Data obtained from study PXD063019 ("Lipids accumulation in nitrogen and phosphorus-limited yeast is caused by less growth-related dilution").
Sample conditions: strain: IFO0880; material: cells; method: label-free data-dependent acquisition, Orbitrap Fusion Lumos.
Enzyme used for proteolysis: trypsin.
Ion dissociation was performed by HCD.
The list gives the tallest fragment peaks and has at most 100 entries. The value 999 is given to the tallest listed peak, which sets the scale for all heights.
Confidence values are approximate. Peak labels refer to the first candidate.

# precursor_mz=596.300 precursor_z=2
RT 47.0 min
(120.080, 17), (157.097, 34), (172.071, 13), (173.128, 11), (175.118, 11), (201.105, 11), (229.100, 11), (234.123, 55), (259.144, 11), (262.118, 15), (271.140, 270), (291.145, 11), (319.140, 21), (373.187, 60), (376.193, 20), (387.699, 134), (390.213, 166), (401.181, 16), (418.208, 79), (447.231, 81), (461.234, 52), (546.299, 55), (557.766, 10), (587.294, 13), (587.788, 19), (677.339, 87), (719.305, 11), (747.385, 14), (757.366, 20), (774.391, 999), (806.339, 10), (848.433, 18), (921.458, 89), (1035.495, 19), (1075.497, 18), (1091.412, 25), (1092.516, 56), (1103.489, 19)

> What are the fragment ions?
175.118 → y1+
376.193 → y3+
447.231 → y4+
546.299 → y5+
677.339 → y6+
774.391 → y7+
387.699 → y7++
921.458 → y8+
461.234 → y8++
1035.495 → y9+
1092.516 → y10+
157.097 → b2+
271.140 → b3+
418.208 → b4+
757.366 → y7-NH3+
1075.497 → y10-NH3+
401.181 → b4-NH3+
390.213 → a4+
587.294 → prec-H2O++
587.788 → prec-NH3++
172.071 → int. GN
201.105 → int. PM-CO
229.100 → int. PM
234.123 → int. NF-CO
262.118 → int. NF
319.140 → int. GNF
120.080 → immonium F

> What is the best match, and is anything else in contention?
VGNFPMVANSR
Match confidence: near certain
Alternatives: none found

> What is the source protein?
Dihydrolipoyl dehydrogenase (Rt10032_c10g4345, A0A511KIW0, Rhodotorula toruloides), residues 434 to 444 (shared; other genes: 3).

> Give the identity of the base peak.
You are looking at y7+ at m/z 774.391, which corresponds to the last 7 residues (PMVANSR), charge 1+.

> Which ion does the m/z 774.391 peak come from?
m/z 774.391 is labelled y7+, which refers to the last 7 residues (PMVANSR), charge 1+.